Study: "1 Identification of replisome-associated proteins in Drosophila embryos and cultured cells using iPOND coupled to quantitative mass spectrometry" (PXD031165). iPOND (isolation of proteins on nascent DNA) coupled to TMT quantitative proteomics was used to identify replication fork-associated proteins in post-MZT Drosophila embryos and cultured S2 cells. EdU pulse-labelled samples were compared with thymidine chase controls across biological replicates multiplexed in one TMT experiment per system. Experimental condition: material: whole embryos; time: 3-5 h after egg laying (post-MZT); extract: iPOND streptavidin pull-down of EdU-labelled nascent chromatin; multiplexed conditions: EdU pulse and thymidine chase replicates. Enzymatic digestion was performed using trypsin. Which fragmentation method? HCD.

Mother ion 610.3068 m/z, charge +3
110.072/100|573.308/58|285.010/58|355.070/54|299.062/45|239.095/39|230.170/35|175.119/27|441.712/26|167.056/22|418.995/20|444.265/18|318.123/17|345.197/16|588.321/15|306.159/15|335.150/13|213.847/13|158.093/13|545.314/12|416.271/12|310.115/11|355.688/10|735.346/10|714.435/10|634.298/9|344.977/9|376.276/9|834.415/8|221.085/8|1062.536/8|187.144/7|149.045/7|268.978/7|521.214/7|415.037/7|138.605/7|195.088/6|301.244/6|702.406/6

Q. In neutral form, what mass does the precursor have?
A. The neutral mass is 1827.899 Da, from (m/z − 1.00728) × 3.

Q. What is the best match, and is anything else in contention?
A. (+229.16)-DVEHGDIVTIGEC(+57.02)R, probability 99%

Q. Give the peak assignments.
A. Imm-H at 110.072, y1-NH3 at 158.093, y1 at 175.119, HG internal at 195.088, cleaved tag at 230.170, HGD internal at 310.115, y2-NH3 at 318.123, y2 at 335.150, b1 at 345.197, b4^2+ at 355.688, a2 at 416.271, b6^2+ at 441.712, b2 at 444.265, y4 at 521.214, a3 at 545.314, b3 at 573.308, y5 at 634.298, y6 at 735.346, y7 at 834.415

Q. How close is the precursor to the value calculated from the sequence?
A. Calculated m/z: 610.3069; error: -0.1 ppm.